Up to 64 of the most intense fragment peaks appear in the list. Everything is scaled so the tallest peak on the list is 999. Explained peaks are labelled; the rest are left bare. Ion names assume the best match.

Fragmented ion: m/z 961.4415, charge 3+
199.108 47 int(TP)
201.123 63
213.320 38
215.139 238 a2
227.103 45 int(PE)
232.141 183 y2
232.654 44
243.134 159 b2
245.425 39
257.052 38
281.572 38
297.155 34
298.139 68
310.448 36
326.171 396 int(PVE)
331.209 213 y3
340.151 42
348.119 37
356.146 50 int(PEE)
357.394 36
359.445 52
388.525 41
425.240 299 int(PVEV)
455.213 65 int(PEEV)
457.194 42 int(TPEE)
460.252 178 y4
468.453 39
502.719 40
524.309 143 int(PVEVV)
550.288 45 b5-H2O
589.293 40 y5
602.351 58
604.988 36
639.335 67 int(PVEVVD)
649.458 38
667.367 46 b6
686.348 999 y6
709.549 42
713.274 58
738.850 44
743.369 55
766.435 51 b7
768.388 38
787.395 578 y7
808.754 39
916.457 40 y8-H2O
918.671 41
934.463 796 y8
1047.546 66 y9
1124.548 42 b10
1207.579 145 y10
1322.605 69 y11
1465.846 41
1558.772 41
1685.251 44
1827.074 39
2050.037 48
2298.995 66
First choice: EIPVEVVDNEDGTYDC[+57.0215]LFTPEEVGR
Confidence: near certain
PTMs: carbamidomethylation on C16; Calculated monoisotopic mass: 2881.2964 Da; Precursor mass error: +2.2 ppm; Measured neutral mass: 2881.303 Da

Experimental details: Proteolysis was carried out with trypsin. Source instrument: Q Exactive.